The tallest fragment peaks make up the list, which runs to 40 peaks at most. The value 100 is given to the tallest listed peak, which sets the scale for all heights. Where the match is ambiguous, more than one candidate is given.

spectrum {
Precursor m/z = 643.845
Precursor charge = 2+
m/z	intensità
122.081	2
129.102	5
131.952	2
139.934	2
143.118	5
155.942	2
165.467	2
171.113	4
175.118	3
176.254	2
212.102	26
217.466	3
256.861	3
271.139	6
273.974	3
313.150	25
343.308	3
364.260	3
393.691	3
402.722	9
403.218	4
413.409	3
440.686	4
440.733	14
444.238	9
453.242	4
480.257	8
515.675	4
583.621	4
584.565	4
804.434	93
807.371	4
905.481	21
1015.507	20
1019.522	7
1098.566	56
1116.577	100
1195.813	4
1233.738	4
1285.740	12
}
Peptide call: AVPNTPQVAAYR
Probability: 0.99
Chemical formula: C57H91N17O17 | Calculated mass: 1285.6779 Da | Explained intensity: 75% | Cleavages seen: 6 of 11 | Precursor neutral mass: 1285.675 Da | Order not shown by the fragments: A1-V2, P6-V8, A9-Y11
Interpreted peaks:
* 143.118 = a2
* 171.113 = b2
* 175.118 = y1
* 212.102 = int(PN)
* 313.150 = int(PNT)
* 402.722 = y7²⁺
* 444.238 = y8-H2O²⁺
* 453.242 = y8²⁺
* 480.257 = y4
* 804.434 = y7
* 905.481 = y8
* 1019.522 = y9
* 1098.566 = y10-H2O
* 1116.577 = y10

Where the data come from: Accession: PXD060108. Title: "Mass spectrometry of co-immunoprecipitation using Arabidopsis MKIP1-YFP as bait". Sample organism: Arabidopsis thaliana. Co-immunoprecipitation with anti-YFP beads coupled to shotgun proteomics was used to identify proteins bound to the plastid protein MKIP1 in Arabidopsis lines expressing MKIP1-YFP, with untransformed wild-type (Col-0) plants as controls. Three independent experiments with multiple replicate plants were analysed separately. Experimental condition: strain: Col-0; extract: anti-YFP co-immunoprecipitate. Proteins were subjected to digestion with trypsin. Instrument of acquisition: Q Exactive. Charge deconvolution was applied to those fragments whose charge was readable.